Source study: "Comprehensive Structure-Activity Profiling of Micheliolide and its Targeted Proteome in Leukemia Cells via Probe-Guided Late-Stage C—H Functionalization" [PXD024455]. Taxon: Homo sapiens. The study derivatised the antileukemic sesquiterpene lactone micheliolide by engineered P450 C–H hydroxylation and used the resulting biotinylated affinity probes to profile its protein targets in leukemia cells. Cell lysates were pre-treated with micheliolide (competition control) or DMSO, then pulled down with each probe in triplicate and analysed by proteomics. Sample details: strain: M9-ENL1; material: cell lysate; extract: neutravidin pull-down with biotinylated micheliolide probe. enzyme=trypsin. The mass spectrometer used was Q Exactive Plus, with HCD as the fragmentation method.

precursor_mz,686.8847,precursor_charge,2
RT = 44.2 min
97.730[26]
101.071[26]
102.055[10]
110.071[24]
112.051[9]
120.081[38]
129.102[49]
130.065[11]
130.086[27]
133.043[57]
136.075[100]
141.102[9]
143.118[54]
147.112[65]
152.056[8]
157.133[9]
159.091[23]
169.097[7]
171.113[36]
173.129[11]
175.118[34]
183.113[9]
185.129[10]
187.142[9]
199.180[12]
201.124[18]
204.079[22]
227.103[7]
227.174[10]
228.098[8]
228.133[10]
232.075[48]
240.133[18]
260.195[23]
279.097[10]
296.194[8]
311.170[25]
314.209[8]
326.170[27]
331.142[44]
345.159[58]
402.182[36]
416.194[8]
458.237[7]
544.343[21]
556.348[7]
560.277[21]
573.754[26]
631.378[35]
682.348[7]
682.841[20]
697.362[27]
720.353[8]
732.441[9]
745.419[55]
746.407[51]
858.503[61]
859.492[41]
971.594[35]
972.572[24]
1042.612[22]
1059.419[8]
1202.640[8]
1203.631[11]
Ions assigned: y1-H2O+ at 129.102, y1-NH3+ at 130.086, imm(C(cam)) at 133.043, a2+ at 143.118, y1+ at 147.112, b2+ at 171.113, internal-GGI at 228.133, y2+ at 260.195, b3+ at 331.142, internal-C[+57.0215]AL at 345.159, b4+ at 402.182, y6+ at 544.343, y7+ at 631.378, y8+ at 745.419, y9+ at 858.503, y10+ at 971.594, y11+ at 1042.612, y12+ at 1202.640
Shortlist:
1. AVC[+57.0215]ALLNSGGGIIK	99%
Formula: C59H105N17O18S
Precursor error: +0.3 ppm
Protein match: Schlafen family member 5 (SLFN5, Q08AF3)
Taxon: Homo sapiens
Measured neutral mass: 1371.755 Da
Order taken from the database: A1-V2, G9-I12